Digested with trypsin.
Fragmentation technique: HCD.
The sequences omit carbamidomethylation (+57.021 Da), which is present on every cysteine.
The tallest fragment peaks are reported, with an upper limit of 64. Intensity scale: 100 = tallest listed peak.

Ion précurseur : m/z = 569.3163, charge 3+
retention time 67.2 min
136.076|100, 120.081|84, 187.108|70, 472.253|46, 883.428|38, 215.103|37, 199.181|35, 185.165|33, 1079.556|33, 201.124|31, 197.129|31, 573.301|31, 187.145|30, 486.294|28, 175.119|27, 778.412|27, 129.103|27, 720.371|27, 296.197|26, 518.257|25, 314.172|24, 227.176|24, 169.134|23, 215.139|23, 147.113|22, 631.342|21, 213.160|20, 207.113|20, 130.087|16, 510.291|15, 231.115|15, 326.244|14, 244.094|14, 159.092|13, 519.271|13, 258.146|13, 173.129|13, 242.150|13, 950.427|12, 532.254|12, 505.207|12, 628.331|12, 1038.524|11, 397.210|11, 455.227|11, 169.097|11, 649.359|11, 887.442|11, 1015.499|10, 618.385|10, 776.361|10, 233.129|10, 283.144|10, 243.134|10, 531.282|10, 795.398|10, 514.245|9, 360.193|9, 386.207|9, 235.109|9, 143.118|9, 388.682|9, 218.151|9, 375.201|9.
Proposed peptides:
  DVVITVPVYFTPAER, 90%
Formula: C80H124N18O23
Calculated mass: 1704.9087 Da
Explained intensity: 59%
Backbone bonds with an ion: 9 of 14
Annotation:
| m/z | ion |
|---|---|
| 120.08 | imm. F |
| 136.08 | imm. Y |
| 169.10 | internal-PA |
| 169.13 | internal-VP-CO |
| 173.13 | internal-TV-CO |
| 175.12 | y1 |
| 185.17 | internal-VI-CO |
| 187.11 | a2 |
| 187.15 | internal-IT-CO |
| 197.13 | internal-VP |
| 201.12 | internal-TV |
| 213.16 | internal-VI |
| 215.10 | b2 |
| 215.14 | internal-IT |
| 296.20 | internal-VPV |
| 314.17 | b3 |
| 360.19 | internal-PVY |
| 375.20 | y3 |
| 455.23 | y4-NH3 |
| 472.25 | y4 |
| 510.29 | b5-H2O |
| 573.30 | y5 |
| 720.37 | y6 |
| 883.43 | y7 |
| 1079.56 | y9 |